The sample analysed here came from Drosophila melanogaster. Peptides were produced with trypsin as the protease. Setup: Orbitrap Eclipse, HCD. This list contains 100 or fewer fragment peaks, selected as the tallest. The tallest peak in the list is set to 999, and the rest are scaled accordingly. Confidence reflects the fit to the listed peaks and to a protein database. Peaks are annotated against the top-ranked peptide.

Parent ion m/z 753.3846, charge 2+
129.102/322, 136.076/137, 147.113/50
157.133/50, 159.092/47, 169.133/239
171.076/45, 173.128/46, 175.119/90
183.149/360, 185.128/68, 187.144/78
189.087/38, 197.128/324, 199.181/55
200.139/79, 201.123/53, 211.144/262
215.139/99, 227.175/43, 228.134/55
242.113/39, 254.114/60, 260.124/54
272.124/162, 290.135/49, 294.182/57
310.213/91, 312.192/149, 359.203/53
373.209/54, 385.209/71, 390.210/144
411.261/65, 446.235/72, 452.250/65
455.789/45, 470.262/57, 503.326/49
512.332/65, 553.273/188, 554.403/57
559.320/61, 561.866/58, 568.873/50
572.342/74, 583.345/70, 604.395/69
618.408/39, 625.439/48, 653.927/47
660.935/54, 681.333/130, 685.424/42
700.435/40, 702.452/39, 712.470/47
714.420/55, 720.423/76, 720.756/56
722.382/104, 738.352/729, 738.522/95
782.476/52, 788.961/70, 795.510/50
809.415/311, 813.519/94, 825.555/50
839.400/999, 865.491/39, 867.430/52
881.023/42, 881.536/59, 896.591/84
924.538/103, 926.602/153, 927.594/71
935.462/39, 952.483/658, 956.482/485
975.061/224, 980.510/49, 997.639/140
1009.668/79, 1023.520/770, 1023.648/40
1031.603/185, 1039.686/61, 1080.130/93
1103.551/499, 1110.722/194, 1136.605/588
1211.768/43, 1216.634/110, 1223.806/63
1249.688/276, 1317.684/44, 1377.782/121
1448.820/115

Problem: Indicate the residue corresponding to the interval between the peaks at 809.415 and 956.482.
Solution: The gap amounts to 147.067; the matching residue is phenylalanine (F) at residue mass 147.068.

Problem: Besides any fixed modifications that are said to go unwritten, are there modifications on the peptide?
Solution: No, nothing to report.

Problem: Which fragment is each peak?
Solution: {"175.119": "y1", "359.203": "y3", "446.235": "y4", "559.320": "y5", "722.382": "y6", "809.415": "y7", "956.482": "y8", "1103.551": "y9", "1216.634": "y10", "1317.684": "y11", "189.087": "b2", "290.135": "b3", "171.076": "b2-H2O", "272.124": "b3-H2O", "385.209": "b4-H2O", "136.076": "Y immonium"}

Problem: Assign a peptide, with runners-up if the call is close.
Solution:
#1 TSTLFFSYLSSPR, 99%

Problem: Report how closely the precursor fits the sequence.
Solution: A theoretical m/z of 753.3854 puts the error at -1.0 ppm.

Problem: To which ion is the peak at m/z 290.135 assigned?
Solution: That's b3 at m/z 290.135, in other words the first 3 residues (TST), charge 1+.